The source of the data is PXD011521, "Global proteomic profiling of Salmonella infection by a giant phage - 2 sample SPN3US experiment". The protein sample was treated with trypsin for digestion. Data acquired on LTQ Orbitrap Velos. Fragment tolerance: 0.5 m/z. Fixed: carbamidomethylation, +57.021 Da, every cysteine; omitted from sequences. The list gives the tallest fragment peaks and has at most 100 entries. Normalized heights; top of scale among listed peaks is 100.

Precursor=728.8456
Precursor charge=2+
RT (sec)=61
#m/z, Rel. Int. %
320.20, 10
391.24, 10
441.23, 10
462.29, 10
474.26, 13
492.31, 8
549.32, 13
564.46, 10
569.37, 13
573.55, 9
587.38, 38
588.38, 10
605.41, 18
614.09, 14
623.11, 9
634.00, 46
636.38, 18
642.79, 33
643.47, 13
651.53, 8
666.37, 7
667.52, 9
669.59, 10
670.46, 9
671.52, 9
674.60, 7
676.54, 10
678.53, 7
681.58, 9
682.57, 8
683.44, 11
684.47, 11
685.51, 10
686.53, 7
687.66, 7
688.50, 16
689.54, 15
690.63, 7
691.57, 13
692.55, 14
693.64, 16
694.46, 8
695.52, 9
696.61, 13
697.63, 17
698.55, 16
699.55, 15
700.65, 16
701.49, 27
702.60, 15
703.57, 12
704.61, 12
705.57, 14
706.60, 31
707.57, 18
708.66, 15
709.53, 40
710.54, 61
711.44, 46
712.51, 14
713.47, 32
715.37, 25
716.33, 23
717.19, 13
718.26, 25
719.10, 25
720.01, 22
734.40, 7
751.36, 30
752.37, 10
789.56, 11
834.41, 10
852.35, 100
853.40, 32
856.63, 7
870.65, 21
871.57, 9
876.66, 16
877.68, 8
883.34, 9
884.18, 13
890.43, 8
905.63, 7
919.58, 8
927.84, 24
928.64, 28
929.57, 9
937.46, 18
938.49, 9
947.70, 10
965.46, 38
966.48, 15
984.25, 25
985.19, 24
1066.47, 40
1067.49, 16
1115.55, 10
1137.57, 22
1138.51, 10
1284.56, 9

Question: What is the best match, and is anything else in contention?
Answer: TAFATITDSSWEK, confident, 99%

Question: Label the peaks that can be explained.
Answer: y7 (852.35); y11-H2O++ (634.00); y9 (1066.47); b6-H2O (587.38); y8 (965.46); y11++ (642.79); y7 isotope (853.40); y6 (751.36); y10 (1137.57); y5 (636.38); b6 (605.41); y9 isotope (1067.49); y8 isotope (966.48); y4 (549.32); b5-H2O (474.26); y10++ (569.37); y10 isotope (1138.51); y7-H2O (834.41); b4 (391.24); y6 isotope (752.37); y3 (462.29); b6-H2O isotope (588.38); b3 (320.20); y11 (1284.56); b5 (492.31); b9-H2O (890.43); y6-NH3 (734.40)

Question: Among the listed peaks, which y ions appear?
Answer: y3, y4, y5, y6, y7, y8, y9, y10 and y11.

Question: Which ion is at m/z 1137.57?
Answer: m/z: 1137.57 | Ion: y10 | Description: the last 10 residues (ATITDSSWEK), charge 1+

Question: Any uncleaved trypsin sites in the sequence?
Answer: No.